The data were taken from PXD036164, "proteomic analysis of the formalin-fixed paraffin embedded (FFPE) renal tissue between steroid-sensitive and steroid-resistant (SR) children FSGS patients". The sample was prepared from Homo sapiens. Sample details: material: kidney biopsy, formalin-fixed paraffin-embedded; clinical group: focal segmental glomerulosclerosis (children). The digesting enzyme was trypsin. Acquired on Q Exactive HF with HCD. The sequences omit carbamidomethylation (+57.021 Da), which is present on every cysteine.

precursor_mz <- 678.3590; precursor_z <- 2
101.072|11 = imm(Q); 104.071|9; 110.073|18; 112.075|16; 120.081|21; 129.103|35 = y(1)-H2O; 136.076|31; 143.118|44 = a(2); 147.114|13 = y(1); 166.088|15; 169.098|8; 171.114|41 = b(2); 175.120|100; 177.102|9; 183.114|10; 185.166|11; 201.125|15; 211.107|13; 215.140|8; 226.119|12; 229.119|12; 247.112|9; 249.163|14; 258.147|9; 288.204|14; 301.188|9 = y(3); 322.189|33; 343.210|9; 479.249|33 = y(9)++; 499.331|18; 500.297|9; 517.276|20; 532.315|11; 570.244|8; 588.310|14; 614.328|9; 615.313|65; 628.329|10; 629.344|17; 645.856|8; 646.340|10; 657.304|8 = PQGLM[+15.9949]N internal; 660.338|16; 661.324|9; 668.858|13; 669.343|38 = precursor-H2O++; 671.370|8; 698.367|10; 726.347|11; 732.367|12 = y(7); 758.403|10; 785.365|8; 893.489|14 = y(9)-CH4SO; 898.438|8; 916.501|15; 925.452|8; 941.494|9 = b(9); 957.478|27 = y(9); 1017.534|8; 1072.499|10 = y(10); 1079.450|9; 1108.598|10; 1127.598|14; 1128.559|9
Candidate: AVLDPQGLM[+15.9949]NPGK - 99%
PTMs: oxidation on M9
Formula: C58H98N16O19S
Calculated monoisotopic mass: 1354.6915 Da
Bonds covered: 7 of 12
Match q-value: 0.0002
Protein match: Probable D-lactate dehydrogenase, mitochondrial (LDHD, Q86WU2)
Location: 493-505
Organism: Homo sapiens
Precursor neutral mass: 1354.703 Da
Order taken from the database: A1-V2, P5-Q6, G7-M9, P11-G12